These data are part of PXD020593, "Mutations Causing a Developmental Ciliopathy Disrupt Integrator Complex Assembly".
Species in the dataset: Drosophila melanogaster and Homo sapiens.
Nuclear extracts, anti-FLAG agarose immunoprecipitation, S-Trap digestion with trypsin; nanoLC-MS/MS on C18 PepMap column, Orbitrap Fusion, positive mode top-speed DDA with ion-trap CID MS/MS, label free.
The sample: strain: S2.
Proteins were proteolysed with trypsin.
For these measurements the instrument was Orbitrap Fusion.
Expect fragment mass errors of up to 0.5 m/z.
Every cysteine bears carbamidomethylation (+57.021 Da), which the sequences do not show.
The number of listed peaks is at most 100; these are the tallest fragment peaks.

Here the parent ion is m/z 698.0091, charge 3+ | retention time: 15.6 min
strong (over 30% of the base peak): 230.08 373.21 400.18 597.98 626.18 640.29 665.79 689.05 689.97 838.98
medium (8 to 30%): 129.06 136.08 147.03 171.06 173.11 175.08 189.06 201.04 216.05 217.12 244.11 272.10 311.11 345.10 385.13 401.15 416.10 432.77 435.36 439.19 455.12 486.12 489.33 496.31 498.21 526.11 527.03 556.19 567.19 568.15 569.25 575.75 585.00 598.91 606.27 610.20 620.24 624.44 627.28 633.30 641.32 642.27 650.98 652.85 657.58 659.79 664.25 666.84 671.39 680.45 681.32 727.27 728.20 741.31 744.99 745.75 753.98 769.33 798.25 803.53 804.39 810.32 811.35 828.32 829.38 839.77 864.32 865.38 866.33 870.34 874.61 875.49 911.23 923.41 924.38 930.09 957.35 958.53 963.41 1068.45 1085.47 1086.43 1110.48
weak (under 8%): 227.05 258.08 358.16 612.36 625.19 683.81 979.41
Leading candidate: TDQAAVQMHFVHGNPNVAR
Conf.: firm, 99%
Alternatives: -
Elemental formula: C89H138N30O27S
Theoretical neutral mass: 2091.0068 Da
Mass error: -0.7 ppm
Share of listed intensity explained: 28%
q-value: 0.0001
Order not fixed by the main ion series: T1-D2, Q3-A4, G13-P15, N16-A18
Identified fragments: y1 = 175.08; a2 = 189.06; b2 = 217.12; y4++ = 230.08; b3 or y3 = 345.10; b4 = 416.10; y11++ = 624.44; y17+++ = 626.18; b18+++ = 640.29; b12++ = 683.81; y12++ = 689.97; y7 = 727.27; y7 isotope = 728.20; y13++ = 753.98; y14++ = 803.53; b8-NH3 = 828.32; b8-NH3 isotope = 829.38; y15++ = 838.98; y8 = 864.32; y16++ or b16++ = 874.61; y9 = 963.41; y10 = 1110.48